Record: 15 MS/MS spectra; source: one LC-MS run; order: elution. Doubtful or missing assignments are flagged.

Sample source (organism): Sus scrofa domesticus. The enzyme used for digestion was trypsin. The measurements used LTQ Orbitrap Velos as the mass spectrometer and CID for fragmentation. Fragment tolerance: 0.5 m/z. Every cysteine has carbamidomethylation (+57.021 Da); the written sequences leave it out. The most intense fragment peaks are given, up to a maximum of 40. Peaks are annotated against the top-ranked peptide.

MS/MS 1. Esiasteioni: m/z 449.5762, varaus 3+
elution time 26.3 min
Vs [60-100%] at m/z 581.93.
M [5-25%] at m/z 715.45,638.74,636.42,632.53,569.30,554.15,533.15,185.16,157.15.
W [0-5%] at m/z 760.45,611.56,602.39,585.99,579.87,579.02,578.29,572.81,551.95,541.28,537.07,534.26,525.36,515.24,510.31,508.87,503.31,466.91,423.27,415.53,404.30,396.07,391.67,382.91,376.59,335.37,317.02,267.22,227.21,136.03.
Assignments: -
Best match: unknown

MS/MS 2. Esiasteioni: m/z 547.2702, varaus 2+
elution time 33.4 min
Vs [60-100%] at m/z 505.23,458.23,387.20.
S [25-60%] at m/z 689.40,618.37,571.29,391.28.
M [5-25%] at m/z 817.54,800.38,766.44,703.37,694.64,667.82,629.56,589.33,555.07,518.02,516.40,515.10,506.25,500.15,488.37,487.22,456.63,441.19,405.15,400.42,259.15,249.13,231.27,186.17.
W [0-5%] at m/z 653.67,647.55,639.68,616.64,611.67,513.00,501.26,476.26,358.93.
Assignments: y3+ = 391.28 | y4+ = 505.23 | y5+ = 618.37 | y6+ = 689.40 | y7+ = 817.54 | b3+ = 405.15 | b4+ = 476.26 | b5+ = 589.33 | b6+ = 703.37 | y4-H2O+ = 487.22 | b2-H2O+ = 259.15 | b3-H2O+ = 387.20 | b4-H2O+ = 458.23 | b5-H2O+ = 571.29 | a2+ = 249.13 | y4+ 13C = 506.25
Best match: EFQALNPM(+15.99)K
Confidence: high, 99%
Mods: oxidation on M8; Formula: C48H76N12O15S; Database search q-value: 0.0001; Order not shown by the fragments: E1-F2, P7-K9

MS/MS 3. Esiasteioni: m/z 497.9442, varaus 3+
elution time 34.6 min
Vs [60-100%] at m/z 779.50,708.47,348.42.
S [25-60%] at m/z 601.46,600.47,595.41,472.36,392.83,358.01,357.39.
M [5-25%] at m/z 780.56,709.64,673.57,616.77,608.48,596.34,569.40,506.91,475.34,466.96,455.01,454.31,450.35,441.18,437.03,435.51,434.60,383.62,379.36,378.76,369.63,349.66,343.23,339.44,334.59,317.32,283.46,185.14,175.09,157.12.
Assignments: y3+ = 317.32 | y5+ = 595.41 | y6+ = 708.47 | y7+ = 779.50 | b3+ = 343.23 | b4+ = 472.36 | b5+ = 600.47 | b6++ = 357.39 | b9++ = 506.91 | b11++ = 616.77 | b4-H2O+ = 454.31 | b6-H2O++ = 348.42 | b7++ or b10+++ = 392.83 | y6+ 13C = 709.64 | y7+ 13C = 780.56
Best match: ERGEKLAIDYGIK
Confidence: low, 50%
Other contenders: ERGEKLALDYGIK, low, 50%
These differ only by I and L, which have the same mass.

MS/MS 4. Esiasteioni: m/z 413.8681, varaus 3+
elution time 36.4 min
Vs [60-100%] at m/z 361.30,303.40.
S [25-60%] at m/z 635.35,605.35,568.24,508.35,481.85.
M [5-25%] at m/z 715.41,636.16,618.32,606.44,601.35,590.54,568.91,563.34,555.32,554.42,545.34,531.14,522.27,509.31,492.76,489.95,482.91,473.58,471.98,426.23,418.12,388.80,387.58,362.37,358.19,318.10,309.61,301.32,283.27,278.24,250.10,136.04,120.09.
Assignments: y2+ = 361.30 | y3+ = 508.35 | y4+ = 605.35 | y4++ = 303.40 | y6++ = 418.12 | y7++ = 481.85 | y8++ = 563.34 | b2+ = 278.24 | b5+ = 635.35 | b5++ = 318.10 | y8-H2O++ = 554.42 | b5-NH3+ = 618.32 | a2+ = 250.10 | immonium F = 120.09 | immonium Y = 136.04 | y2+ 13C = 362.37 | y3+ 13C = 509.31 | y4+ 13C = 606.44 | b5+ 13C = 636.16
Best match: NYKNDPFWR
Confidence: high, 99%
Mods: none; Formula: C58H78N16O15; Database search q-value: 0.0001; Order not shown by the fragments: N4-D5, W8-R9

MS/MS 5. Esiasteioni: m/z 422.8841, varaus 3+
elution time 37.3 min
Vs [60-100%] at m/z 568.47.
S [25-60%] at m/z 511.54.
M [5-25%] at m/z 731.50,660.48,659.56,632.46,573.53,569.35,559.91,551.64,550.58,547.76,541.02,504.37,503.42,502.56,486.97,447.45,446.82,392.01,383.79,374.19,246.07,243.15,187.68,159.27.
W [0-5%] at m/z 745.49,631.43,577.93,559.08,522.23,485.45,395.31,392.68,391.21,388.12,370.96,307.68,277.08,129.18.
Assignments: y5+ = 632.46 | y6+ = 745.49 | y7++ = 446.82 | y8++ = 511.54 | y9++ = 568.47 | b2+ = 246.07 | b4+ = 522.23 | y8-H2O++ = 502.56
Best match: MNEFLEEVKK
Confidence: high, 99%
Mods: none; Formula: C56H91N13O18S; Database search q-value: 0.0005; Order not shown by the fragments: E6-K10

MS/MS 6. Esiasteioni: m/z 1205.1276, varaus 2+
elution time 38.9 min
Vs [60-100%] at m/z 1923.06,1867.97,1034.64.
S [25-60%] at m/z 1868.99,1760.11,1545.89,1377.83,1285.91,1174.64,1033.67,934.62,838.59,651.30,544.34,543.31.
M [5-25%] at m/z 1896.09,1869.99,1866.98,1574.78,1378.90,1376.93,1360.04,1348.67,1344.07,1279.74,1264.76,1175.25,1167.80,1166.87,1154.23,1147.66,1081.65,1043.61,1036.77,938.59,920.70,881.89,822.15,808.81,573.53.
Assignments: y5+ = 651.30 | y9+ = 1033.67 | y10+ = 1147.66 | y17+ = 1866.98 | b5+ = 543.31 | b13+ = 1376.93 | b9-NH3+ = 920.70
Best match: ISVSRPPVTSTHNPVSVYPDTR
Confidence: low, 60%

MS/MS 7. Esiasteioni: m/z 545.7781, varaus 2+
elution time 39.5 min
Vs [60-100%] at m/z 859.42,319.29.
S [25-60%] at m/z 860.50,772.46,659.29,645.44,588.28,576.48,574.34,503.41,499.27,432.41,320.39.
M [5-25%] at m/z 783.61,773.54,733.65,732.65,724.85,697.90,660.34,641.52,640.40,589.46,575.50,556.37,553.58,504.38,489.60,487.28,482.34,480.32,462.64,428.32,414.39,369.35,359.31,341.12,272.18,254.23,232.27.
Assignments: y2+ = 232.27 | y3+ = 319.29 | y4+ = 432.41 | y5+ = 503.41 | y6+ = 574.34 | y7+ = 645.44 | y8+ = 732.65 | y11++ = 489.60 | b3+ = 272.18 | b4+ = 359.31 | b7+ = 588.28 | b8+ = 659.29 | b9+ = 772.46 | b10+ = 859.42 | y4-H2O+ = 414.39 | y6-H2O+ = 556.37 | b3-H2O+ = 254.23 | b4-H2O+ = 341.12 | b5-H2O+ = 428.32 | b6-H2O+ = 499.27 | y5+ 13C = 504.38 | y6+ 13C = 575.50 | b7+ 13C = 589.46 | b8+ 13C = 660.34 | b9+ 13C = 773.54 | b10+ 13C = 860.50
Best match: (+42.01)-ASASSAAALSGR
Confidence: high, 99%
Mods: acetylation on the N-terminus; Formula: C43H75N15O18; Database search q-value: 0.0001; Order not shown by the fragments: S2-A3, G11-R12

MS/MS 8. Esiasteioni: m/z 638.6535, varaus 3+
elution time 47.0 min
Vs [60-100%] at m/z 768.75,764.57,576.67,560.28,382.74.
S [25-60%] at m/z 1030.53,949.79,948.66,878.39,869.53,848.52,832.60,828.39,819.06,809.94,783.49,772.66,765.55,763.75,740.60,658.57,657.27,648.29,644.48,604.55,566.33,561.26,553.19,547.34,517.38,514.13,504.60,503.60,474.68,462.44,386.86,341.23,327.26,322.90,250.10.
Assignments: y5+ = 547.34 | y6+ = 644.48 | y6++ = 322.90 | y8+ = 828.39 | y15++ = 783.49 | y16++ = 819.06 | a2+ = 250.10
Best match: NYALLHTESGPSPGPAFR
Confidence: fairly high, 90%
Mods: none; Formula: C86H128N24O26; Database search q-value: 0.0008; Order not shown by the fragments: N1-Y2, L4-G10, P11-S12, G14-R18

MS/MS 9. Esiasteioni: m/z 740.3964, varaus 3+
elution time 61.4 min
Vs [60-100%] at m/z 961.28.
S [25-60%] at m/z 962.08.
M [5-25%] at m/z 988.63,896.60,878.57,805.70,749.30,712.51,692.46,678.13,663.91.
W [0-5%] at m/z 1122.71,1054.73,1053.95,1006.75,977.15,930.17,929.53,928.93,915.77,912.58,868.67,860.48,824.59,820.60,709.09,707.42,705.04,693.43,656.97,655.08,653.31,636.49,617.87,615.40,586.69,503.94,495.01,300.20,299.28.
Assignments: y7+ = 878.57 | y9++ = 503.94 | y12++ = 692.46 | y14++ = 805.70 | y16++ = 912.58 | y17++ = 961.28 | b3+ = 299.28 | y7-H2O+ = 860.48
Best match: IGQPTLLLYVDAGPETM(+15.99)TKR
Confidence: fairly high, 90%
Mods: oxidation on M17; Formula: C98H163N25O31S; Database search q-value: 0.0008; Order not shown by the fragments: I1-Q3, T5-L6, Y9-D11, A12-G13, P14-R20

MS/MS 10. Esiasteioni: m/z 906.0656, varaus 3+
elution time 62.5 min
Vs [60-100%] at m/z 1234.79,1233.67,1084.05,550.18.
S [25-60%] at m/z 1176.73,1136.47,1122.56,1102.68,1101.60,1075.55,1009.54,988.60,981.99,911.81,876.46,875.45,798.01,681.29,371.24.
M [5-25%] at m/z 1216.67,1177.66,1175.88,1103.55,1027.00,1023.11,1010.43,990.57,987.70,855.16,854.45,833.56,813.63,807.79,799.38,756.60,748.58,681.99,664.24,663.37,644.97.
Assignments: y4+ = 550.18 | y5+ = 663.37 | y8+ = 1009.54 | y9+ = 1122.56 | y14++ = 855.16 | y18++ = 1027.00 | b7+ = 664.24 | b12+ = 1136.47 | b16++ = 798.01 | b17++ = 854.45 | b18++ = 911.81 | b21++ = 1084.05 | y7-H2O+ = 876.46 | b10-H2O+ = 875.45 | y8+ 13C = 1010.43
Best match: VGTADYGGATDQSDQQLDCALDLM(+15.99)R
Confidence: fairly high, 90%
Mods: oxidation on M24; Formula: C109H174N32O45S2; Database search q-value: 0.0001; Order not shown by the fragments: V1-G7, G8-D11, S13-Q16, C19-A20, D22-R25

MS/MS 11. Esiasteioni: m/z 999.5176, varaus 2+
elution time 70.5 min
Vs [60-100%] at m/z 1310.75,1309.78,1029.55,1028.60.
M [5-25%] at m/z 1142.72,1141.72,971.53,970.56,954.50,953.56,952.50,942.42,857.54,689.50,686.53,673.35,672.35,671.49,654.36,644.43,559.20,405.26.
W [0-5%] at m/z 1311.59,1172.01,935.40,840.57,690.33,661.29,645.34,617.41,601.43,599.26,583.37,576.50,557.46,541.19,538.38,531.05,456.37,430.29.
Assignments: y5+ = 617.41 | y9+ = 1028.60 | y10+ = 1141.72 | y12+ = 1309.78 | b7+ = 689.50 | b10+ = 970.56 | b6-NH3+ = 559.20 | b7-H2O+ = 671.49 | b7-NH3+ = 672.35 | b9-NH3+ = 840.57 | b10-H2O+ = 952.50 | b10-NH3+ = 953.56 | b7-NH3+ 13C = 673.35 | b7+ 13C = 690.33 | b10-NH3+ 13C = 954.50 | b10+ 13C = 971.53 | y9+ 13C = 1029.55 | y12+ 13C = 1310.75
Best match: FAADNGIPAIPGEQLVTER
Confidence: fairly high, 90%
Mods: none; Formula: C88H140N24O29; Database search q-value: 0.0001; Order not shown by the fragments: F1-I7, P8-A9, P11-Q14, L15-R19

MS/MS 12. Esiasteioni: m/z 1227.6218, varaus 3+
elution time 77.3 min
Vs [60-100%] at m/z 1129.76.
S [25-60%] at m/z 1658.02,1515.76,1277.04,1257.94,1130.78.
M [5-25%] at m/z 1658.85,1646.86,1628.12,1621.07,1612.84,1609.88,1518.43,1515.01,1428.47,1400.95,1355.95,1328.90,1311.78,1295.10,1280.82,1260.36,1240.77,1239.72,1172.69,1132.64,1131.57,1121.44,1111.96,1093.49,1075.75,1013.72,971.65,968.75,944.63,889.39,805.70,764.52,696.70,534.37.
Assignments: y4+ = 534.37 | y7+ = 805.70 | y10+ = 1129.76 | y11+ = 1257.94 | y12+ = 1328.90 | y14+ = 1515.01 | y15+ = 1628.12 | y26++ = 1428.47 | b17+ = 1658.02 | b26++ = 1277.04 | y10-H2O+ = 1111.96 | b23-H2O++ = 1132.64 | y10+ 13C = 1130.78 | b17+ 13C = 1658.85
Best match: AAGGGQEAALHATCSM(+15.99)QPSVLLDAAQPQVTGLVLFR
Confidence: fairly high, 90%
Mods: oxidation on M16; Formula: C158H258N46O51S2; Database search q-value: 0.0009; Order not shown by the fragments: A1-L10, H11-Q17, P18-L21, D23-A24, P27-V29, T30-L32, V33-R36

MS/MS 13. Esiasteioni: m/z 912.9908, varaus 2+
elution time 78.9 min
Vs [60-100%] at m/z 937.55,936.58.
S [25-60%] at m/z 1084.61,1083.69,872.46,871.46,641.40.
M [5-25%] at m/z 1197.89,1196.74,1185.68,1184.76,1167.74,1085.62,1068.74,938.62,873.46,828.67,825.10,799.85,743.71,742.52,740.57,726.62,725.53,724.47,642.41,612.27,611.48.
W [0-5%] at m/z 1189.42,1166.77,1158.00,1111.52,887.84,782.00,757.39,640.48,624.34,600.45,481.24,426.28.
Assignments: y6+ = 641.40 | y7+ = 740.57 | y9+ = 936.58 | y10+ = 1083.69 | y11+ = 1196.74 | b7+ = 742.52 | b10+ = 1085.62 | b11+ = 1184.76 | y6-NH3+ = 624.34 | b6-H2O+ = 611.48 | b6-NH3+ = 612.27 | b7-H2O+ = 724.47 | b8-H2O+ = 871.46 | b8-NH3+ = 872.46 | b10-NH3+ = 1068.74 | b11-H2O+ = 1166.77 | b11-NH3+ = 1167.74 | y6+ 13C = 642.41 | b7+ 13C = 743.71 | b8-NH3+ 13C = 873.46 | y9+ 13C = 937.55 | y10+ 13C = 1084.61 | b11+ 13C = 1185.68 | y11+ 13C = 1197.89
Best match: GWNTGLLFPVVPSQGPR
Confidence: fairly high, 90%
Mods: none; Formula: C85H129N23O22; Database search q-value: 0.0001; Order not shown by the fragments: G1-L6, P9-V10, P12-R17

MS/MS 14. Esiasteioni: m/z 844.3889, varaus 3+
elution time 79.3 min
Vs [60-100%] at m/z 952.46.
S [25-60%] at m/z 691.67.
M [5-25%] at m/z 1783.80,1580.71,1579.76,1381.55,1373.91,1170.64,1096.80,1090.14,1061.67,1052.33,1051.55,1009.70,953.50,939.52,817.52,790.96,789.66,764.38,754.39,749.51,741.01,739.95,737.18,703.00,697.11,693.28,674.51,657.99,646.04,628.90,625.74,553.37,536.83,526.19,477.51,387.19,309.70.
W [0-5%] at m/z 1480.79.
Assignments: y7+ = 952.46 | y8+ = 1051.55 | y8++ = 526.19 | y18++ = 1061.67 | b6+ = 749.51 | b11++ = 625.74 | b12+ = 1381.55 | b12++ = 691.67 | b13+ = 1480.79 | b14+ = 1579.76 | y16-H2O++ = 939.52 | b10-H2O++ = 536.83 | b13++ or y12-H2O++ = 741.01 | y7+ 13C = 953.50 | b14+ 13C = 1580.71
Best match: VFYPELGNLGCMVVPECNNYR
Confidence: fairly high, 90%
Mods: only the fixed ones; Formula: C111H167N29O33S3; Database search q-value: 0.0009; Order not shown by the fragments: V1-Y3, P4-L6, G7-C11, P15-R21

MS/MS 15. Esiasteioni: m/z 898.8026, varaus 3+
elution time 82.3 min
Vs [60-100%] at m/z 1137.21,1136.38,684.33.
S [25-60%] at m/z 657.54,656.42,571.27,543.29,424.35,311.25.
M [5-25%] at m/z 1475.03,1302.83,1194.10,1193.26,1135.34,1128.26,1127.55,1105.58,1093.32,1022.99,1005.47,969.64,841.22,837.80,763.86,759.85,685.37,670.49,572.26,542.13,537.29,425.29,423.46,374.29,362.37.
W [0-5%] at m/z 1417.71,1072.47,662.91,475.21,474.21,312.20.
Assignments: y11+ = 1302.83 | y12+ = 1417.71 | y18++ = 1022.99 | y20++ = 1136.38 | b2+ = 311.25 | b3+ = 424.35 | b9+ = 1093.32 | y20-H2O++ or y20-NH3++ = 1127.55 | b3+ 13C = 425.29
Best match: (+42.01)-MHIPESLQDLADSEAVQFLKRPK
Confidence: fairly high, 90%
Mods: acetylation on the N-terminus; Formula: C119H192N32O37S; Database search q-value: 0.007; Order not shown by the fragments: M1-H2, P4-E5, S6-D9, L10-A11, S13-K23